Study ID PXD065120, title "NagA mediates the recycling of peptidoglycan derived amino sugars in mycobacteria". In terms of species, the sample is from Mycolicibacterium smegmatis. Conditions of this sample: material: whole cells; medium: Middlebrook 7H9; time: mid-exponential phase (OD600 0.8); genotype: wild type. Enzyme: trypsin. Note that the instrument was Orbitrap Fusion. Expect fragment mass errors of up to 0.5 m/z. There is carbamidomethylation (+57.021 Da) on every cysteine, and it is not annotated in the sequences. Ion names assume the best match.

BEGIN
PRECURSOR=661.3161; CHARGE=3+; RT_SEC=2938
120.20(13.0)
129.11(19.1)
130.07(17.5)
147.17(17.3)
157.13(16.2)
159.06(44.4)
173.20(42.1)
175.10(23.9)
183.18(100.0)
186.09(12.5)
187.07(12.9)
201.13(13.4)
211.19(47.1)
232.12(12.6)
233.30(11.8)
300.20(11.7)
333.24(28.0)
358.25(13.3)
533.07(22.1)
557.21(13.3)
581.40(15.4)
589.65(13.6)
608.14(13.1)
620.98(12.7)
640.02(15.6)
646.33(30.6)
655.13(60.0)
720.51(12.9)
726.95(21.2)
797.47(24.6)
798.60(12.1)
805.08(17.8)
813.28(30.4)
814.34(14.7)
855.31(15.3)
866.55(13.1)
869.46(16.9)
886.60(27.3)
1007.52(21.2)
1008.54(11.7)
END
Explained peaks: 120.20 = immonium F | 129.11 = y1-H2O | 147.17 = y1 | 159.06 = immonium W | 183.18 = a2 | 211.19 = b2 | 333.24 = y2 | 358.25 = b3 | 557.21 = b11++ | 726.95 = y13++ | 813.28 = y15++ | 869.46 = y7 | 886.60 = y16++
What it could be: {"PLFGDNGSGMHAHQSLWK": "fairly high, 90%"}
Modifications: none
Formula: C88H128N26O25S
Monoisotopic mass: 1980.9265 Da
Precursor mass error: +0.0 ppm
Matched intensity: 44%
Bonds covered: 6 of 17
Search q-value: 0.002
Protein match: Glutamine synthetase (glnA, A0R079)
Observed mass: 1980.926 Da